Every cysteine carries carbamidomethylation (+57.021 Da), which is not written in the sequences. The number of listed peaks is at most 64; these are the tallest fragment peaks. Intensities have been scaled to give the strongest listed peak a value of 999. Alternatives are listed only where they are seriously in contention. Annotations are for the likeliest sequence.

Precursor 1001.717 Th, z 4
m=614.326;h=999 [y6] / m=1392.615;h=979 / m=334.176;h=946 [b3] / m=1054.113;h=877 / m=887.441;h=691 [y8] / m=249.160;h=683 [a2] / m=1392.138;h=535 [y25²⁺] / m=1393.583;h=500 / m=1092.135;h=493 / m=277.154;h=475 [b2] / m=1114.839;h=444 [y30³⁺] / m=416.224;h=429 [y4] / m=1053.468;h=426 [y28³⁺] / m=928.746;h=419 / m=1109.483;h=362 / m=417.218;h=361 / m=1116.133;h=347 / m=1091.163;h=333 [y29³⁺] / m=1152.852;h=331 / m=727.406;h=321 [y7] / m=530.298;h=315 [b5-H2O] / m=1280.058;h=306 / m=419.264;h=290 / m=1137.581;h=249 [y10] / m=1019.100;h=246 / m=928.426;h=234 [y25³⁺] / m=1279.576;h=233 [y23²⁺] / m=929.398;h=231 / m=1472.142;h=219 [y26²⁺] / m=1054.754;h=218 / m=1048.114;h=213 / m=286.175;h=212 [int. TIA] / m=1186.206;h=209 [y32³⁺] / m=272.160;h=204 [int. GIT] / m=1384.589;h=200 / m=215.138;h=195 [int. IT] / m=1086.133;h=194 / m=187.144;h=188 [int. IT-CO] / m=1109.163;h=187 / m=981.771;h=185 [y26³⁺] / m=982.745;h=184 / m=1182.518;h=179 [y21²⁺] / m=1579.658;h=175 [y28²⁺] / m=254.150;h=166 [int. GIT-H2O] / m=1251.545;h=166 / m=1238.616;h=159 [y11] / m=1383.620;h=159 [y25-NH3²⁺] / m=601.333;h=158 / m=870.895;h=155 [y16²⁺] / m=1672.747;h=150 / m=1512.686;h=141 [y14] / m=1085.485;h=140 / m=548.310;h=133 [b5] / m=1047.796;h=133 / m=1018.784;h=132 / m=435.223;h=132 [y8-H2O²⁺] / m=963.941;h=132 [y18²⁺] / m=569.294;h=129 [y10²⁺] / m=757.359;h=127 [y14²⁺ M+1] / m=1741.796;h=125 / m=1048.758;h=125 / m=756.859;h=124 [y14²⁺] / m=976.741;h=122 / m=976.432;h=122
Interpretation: LYGITIALSQCPQGHNYCSVNNGGCTHLCLPTPGSR as its M+1 isotope (medium)
Observed mass: 4002.839 Da (M+1 peak)

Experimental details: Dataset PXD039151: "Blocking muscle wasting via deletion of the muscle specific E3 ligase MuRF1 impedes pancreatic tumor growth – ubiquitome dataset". The material is from Mus musculus. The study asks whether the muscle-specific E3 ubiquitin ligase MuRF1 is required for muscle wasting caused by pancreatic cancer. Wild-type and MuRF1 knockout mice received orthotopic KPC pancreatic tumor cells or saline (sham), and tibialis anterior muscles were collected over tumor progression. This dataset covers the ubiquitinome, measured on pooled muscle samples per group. Experimental condition: material: tibialis anterior muscle (pooled); extract: diGly (K-ε-GG) ubiquitin remnant peptide enrichment. Proteins were cut into peptides with trypsin. Mass spectrometer Orbitrap Fusion Lumos, fragmentation HCD.